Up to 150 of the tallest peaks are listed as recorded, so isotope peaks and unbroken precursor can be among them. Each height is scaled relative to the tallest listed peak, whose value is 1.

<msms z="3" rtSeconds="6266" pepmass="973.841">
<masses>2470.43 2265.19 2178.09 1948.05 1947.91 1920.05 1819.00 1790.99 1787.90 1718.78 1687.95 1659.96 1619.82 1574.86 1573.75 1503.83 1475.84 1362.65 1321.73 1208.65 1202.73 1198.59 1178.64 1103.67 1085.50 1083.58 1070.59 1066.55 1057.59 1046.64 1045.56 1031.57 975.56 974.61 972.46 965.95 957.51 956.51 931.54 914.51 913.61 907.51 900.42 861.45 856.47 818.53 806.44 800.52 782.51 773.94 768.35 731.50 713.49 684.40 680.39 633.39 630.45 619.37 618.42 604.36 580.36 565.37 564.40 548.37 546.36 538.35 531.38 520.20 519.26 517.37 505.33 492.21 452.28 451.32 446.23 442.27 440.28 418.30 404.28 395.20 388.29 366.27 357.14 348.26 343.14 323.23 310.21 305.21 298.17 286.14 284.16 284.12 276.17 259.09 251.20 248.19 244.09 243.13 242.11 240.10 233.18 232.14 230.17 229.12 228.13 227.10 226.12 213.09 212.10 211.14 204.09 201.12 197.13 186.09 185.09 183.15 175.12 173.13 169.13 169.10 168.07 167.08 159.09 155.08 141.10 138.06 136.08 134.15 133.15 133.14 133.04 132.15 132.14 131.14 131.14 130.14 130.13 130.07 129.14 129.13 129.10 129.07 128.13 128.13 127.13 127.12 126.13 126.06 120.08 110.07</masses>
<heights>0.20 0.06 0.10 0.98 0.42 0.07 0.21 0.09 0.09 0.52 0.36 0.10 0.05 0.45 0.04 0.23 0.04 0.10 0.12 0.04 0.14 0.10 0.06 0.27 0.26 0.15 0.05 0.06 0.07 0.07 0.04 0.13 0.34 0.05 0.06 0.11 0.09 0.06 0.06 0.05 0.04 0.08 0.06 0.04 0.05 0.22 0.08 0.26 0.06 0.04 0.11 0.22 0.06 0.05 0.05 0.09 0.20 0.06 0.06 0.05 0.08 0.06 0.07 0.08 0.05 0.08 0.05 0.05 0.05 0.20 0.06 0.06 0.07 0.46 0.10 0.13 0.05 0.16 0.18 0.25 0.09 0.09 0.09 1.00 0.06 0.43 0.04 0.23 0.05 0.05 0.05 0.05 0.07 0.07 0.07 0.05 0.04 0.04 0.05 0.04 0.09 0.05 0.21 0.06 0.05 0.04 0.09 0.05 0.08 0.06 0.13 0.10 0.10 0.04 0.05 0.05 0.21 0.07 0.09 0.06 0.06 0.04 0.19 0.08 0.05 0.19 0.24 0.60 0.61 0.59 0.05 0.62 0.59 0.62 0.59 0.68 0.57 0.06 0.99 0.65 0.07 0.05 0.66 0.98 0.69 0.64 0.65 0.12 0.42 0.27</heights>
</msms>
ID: [TMTpro]-VLLTSIDGVPGSDYINANYIDGYR
How sure: near certain
Molecular formula: C125[13C]7H204N30[15N]2O42 | Measured neutral mass: 2918.501 Da
Ions assigned: 126.13 reporter | 127.12 reporter | 127.13 reporter | 128.13 reporter | 128.13 reporter | 129.13 reporter | 129.14 reporter | 130.13 reporter | 130.14 reporter | 131.14 reporter | 131.14 reporter | 132.14 reporter | 132.15 reporter | 133.14 reporter | 133.15 reporter | 134.15 reporter | 136.08 immonium Y | 175.12 y1 | 305.21 cleaved tag | 395.20 y3 | 404.28 b1 | 517.37 b2 | 630.45 b3 | 713.49 b4-H2O | 731.50 b4 | 800.52 b5-H2O | 818.53 b5 | 900.42 y7 | 913.61 b6-H2O | 1046.64 b7 | 1085.50 y9 | 1103.67 b8 | 1198.59 y10 | 1202.73 b9

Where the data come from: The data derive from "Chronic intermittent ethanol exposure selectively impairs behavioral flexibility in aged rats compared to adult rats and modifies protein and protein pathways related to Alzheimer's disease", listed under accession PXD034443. Sample organism: Rattus norvegicus. Sample conditions: material: hippocampus; time: young adult (8 weeks old at start); tmt mix: ethanol gavage and water gavage rats; fraction: 6. The protease here was trypsin. MS used: Q Exactive HF.